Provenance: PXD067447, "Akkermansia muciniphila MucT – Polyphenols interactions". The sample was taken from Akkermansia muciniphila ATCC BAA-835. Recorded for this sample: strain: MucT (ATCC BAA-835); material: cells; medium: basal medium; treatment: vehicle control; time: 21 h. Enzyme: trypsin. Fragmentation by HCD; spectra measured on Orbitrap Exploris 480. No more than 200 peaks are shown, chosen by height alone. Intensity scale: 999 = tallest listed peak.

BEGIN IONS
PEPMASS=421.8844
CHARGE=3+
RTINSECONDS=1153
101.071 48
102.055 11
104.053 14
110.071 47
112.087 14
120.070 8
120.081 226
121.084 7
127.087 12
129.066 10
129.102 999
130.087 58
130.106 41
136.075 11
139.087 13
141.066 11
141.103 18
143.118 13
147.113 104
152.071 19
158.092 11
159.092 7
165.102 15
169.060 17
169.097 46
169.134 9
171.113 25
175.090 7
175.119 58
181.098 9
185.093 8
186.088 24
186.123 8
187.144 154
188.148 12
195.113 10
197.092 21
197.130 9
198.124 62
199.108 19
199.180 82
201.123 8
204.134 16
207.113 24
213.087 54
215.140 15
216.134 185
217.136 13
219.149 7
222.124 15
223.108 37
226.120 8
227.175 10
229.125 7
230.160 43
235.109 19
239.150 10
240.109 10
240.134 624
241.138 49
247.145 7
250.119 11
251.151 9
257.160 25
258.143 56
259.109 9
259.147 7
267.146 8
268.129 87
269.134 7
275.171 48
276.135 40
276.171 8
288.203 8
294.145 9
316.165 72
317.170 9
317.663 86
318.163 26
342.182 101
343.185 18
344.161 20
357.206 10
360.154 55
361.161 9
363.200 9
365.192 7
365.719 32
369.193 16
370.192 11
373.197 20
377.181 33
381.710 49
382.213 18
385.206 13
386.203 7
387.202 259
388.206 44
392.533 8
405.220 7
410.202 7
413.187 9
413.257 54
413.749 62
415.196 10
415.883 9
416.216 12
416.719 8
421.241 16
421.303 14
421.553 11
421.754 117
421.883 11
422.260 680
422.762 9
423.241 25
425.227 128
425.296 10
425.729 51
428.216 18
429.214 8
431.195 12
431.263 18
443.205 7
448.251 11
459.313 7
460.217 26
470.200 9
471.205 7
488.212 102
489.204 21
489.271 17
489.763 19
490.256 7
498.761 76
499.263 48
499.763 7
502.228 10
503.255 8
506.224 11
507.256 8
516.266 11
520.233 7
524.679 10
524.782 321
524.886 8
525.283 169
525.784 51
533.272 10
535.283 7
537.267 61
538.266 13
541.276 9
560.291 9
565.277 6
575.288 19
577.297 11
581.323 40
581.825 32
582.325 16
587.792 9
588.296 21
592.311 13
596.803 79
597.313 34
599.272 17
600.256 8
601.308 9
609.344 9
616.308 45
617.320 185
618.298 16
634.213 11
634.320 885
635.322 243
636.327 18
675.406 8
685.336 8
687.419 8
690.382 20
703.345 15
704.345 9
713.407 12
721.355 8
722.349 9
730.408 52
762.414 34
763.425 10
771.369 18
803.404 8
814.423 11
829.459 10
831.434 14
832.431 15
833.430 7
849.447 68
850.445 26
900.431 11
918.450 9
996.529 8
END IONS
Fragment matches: 147.113 (y1 +K); 275.171 (y2 +Q); 537.267 (y4 +DF); 634.320 (y5 +P); 317.663 (y5^2+); 762.414 (y6 +K); 381.710 (y6^2+); 849.447 (y7 +S); 425.227 (y7^2+); 498.761 (y8^2+ +F); 596.803 (y10^2+ +N(-17.03)V); 169.060 (b2 +AN(-17.03)); 268.129 (b3 +V); 415.196 (b4 +F); 502.228 (b5 +S); 129.102 (y1-H2O); 130.087 (y1-NH3); 257.160 (y2-H2O); 258.143 (y2-NH3); 616.308 (y5-H2O); 373.197 (y6-NH3^2+); 831.434 (y7-H2O); 588.296 (y10-NH3^2+); 250.119 (b3-H2O); 141.066 (a2); 240.134 (a3); 387.202 (a4); 415.883 (prec-H2O^3+); 421.883 (prec^3+); 169.097 (internal N(-17.03)V-CO); 185.093 (internal PD-CO); 197.092 (internal N(-17.03)V); 198.124 (internal SK-H2O); 207.113 (internal FS-CO); 213.087 (internal PD); 216.134 (internal SK); 219.149 (internal VF-CO); 235.109 (internal FS); 247.145 (internal VF); 276.135 (internal FQ); 344.161 (internal N(-17.03)VF); 360.154 (internal PDF); 363.200 (internal FSK); 428.216 (internal SKPD); 431.195 (internal N(-17.03)VFS); 488.212 (internal PDFQ); 101.071 (immonium Q); 120.081 (immonium F); 121.084 (immonium F M+1); 130.106 (y1-H2O M+1); 217.136 (internal SK M+1); 241.138 (a3 M+1); 259.147 (y2-NH3 M+1); 269.134 (b3 M+1); 318.163 (y5^2+ M+1); 361.161 (internal PDF M+1); 382.213 (y6^2+ M+1); 388.206 (a4 M+1); 416.216 (prec-H2O^3+ M+1); 425.729 (y7^2+ M+1); 499.263 (y8^2+ M+1); 499.763 (y8^2+ M+2); 538.266 (y4 M+1); 635.322 (y5 M+1); 636.327 (y5 M+2); 850.445 (y7 M+1)
Possible sequences:
  AN(-17.03)VFSKPDFQK, probability 0.65
Precursor neutral mass: 1262.631 Da